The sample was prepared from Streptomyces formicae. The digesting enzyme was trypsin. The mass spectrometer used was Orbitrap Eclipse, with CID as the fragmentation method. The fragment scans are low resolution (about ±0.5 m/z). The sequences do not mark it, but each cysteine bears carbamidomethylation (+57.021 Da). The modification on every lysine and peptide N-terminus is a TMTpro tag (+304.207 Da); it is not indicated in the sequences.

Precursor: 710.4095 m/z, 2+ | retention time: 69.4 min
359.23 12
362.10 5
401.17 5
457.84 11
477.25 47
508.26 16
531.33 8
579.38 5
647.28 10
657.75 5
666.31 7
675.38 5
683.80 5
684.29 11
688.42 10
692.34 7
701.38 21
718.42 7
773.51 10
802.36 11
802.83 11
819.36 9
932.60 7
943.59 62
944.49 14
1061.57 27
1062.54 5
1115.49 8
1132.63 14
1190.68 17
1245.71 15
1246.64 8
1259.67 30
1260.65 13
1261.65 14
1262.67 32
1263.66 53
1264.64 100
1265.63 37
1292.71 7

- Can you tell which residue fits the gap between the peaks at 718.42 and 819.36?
  Observed 100.94, residue mass 101.05, matched to threonine (T).

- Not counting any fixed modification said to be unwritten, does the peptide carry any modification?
  No, none.

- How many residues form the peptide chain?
  11 residues.

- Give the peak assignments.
  y(3) +AIR (359.23) | y(7) (773.51) | y(9) +GI (943.59) | b(1) +G (362.10) | b(2) +D (477.25) | b(4) +GI (647.28) | b(5) +A (718.42) | b(6) +T (819.36) | b(7) +I (932.60) | b(8) +E (1061.57) | b(9) +A (1132.63) | b(10) +I (1245.71) | precursor-H2O²⁺ (701.38) | y(9) isotope (944.49) | b(8) isotope (1062.54) | b(10) isotope (1246.64)

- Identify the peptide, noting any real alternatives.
  GDGIATIEAIR - 0.99

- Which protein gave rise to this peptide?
  Methionine synthase (KY5_1460c, A0A291Q4M2), residues 546 to 556.

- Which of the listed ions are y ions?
  y3, y7 and y9.

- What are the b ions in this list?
  b1, b2, b4, b5, b6, b7, b8, b9 and b10.

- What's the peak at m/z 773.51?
  At m/z 773.51: y(7), corresponding to the last 7 residues (ATIEAIR), charge 1+.